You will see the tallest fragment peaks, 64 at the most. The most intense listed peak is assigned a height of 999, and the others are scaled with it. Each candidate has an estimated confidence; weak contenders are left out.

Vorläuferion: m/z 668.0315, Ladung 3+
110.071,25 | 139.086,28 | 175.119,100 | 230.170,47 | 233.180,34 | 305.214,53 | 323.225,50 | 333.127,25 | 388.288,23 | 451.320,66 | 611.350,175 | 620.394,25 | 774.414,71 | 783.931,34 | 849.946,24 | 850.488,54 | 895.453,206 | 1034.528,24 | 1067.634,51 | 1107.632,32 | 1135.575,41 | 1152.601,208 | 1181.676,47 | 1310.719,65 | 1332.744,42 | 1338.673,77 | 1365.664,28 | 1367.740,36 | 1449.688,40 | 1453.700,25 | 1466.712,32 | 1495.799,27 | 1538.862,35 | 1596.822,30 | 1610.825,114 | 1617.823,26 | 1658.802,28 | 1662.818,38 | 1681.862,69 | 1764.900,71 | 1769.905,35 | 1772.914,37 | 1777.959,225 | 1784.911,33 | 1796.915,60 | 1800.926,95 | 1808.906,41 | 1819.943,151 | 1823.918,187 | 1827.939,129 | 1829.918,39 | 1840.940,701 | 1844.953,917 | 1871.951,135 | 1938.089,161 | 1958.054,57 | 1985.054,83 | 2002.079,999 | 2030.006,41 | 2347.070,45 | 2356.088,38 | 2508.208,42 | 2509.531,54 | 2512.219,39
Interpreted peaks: imm. H 110.071, y1 175.119, whole tag 305.214, b3 620.394, b11++ 783.931, b5 850.488, y7 895.453, y8-NH3 1034.528, b7 1107.632, y9-NH3 1135.575, y9 1152.601, b9 1332.744, y11-NH3 1365.664, y12-NH3 1466.712, y13 1596.822, prec 2002.079
Call: (tmtpro)-TLTTETRPQPHFNR (99%)
Molecular formula: C81[13C]7H141N25[15N]2O26; Mass error: +0.5 ppm; Share of listed intensity explained: 29%; Bond coverage: 7 of 13; Protein's organism: Rattus norvegicus; Measured neutral mass: 2001.073 Da

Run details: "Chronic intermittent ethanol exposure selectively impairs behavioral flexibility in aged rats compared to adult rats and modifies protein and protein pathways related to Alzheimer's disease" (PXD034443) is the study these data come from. The analysed material came from Rattus norvegicus. Sample conditions: material: hippocampus; time: aged (70 weeks old at start); tmt mix: ethanol gavage and water gavage rats; fraction: 2. The protease used was trypsin. Measurements were performed with Q Exactive HF as the instrument.